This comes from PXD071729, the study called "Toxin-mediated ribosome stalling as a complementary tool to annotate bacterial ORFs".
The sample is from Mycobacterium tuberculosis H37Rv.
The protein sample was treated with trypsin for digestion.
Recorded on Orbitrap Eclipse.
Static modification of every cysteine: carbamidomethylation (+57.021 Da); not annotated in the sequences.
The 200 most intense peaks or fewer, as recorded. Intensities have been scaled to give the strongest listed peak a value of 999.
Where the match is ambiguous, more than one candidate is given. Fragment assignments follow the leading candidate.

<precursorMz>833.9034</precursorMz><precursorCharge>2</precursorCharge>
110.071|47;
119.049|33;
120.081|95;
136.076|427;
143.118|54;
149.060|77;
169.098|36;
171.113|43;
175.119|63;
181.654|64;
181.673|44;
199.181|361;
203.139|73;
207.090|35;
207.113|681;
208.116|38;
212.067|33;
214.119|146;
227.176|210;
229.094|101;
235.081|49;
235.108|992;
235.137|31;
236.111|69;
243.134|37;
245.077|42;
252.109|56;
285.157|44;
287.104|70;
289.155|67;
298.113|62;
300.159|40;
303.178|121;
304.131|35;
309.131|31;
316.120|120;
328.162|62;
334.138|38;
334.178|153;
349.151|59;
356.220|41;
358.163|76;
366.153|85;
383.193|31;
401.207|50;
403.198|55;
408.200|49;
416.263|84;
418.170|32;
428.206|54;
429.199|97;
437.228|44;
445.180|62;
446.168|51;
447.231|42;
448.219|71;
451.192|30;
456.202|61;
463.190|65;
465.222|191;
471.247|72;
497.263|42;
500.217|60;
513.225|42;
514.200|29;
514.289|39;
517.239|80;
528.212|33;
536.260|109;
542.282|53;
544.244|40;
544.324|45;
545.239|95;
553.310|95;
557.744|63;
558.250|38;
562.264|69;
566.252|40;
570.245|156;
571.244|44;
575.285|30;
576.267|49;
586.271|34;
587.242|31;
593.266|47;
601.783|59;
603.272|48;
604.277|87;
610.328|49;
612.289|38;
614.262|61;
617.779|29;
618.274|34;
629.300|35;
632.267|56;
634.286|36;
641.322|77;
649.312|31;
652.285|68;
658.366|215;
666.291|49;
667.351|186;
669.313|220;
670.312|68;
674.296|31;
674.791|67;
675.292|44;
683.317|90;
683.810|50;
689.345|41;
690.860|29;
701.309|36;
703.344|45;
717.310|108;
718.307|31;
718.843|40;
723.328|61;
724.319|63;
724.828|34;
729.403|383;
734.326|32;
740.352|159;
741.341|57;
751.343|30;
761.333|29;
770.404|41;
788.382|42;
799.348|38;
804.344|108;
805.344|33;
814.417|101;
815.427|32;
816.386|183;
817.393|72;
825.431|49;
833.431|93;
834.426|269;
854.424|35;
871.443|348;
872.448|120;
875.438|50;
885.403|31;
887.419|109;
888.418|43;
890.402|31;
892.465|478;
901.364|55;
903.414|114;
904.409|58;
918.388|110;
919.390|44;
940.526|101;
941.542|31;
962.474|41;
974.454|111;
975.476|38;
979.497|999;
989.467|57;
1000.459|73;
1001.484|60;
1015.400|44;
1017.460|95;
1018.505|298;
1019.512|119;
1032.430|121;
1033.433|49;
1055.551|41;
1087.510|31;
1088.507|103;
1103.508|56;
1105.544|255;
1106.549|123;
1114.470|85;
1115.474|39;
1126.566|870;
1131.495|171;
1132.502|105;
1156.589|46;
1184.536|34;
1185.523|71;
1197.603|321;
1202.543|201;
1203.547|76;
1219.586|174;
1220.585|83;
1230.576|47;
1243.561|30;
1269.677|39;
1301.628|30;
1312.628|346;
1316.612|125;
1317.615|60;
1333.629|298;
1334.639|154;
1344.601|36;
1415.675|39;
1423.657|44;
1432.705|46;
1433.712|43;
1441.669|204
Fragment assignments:
203.139 → y2+ +AL
553.310 → y5+ +HNV
610.328 → y6+ +G
667.351 → y7+ +G
814.417 → y8+ +F
871.443 → y9+ +G
1018.505 → y10+ +F
1105.544 → y11+ +S
1219.586 → y12+ +N
1333.629 → y13+ +N
1432.705 → y14+ +V
235.108 → b2+ +YA
334.178 → b3+ +V
448.219 → b4+ +N
562.264 → b5+ +N
1000.459 → b9+
854.424 → y9-NH3+
1001.484 → y10-NH3+
1088.507 → y11-NH3+
601.783 → y12-NH3++
1316.612 → y13-NH3+
1415.675 → y14-NH3+
545.239 → b5-NH3+
632.267 → b6-NH3+
674.296 → b13-H2O++
674.791 → b13-NH3++
724.319 → b14-NH3++
207.113 → a2+
252.109 → internal GGH
285.157 → internal AVN
309.131 → internal GHN
328.162 → internal VNN
349.151 → internal NSF
366.153 → internal GGHN
408.200 → internal GHNV
110.071 → Imm-H
120.081 → Imm-F
136.076 → Imm-Y
208.116 → a2+ M+1
236.111 → b2+ M+1
675.292 → b13-NH3++ M+1
815.427 → y8+ M+1
872.448 → y9+ M+1
1019.512 → y10+ M+1
1106.549 → y11+ M+1
1220.585 → y12+ M+1
1317.615 → y13-NH3+ M+1
1334.639 → y13+ M+1
1433.712 → y14+ M+1
Shortlist:
1. YAVNNSFGFGGHNVAL: 0.99
Molecular formula: C76H107N21O22 | Theoretical neutral mass: 1665.7900 Da | Precursor error: +1.4 ppm | Share of listed intensity explained: 33% | Bonds covered: 11 of 15 | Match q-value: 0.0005 | From protein: 3-oxoacyl-[acyl-carrier-protein] synthase 1 (kasA, P9WQD9) | Position in protein: 396-411 | Neutral mass: 1665.792 Da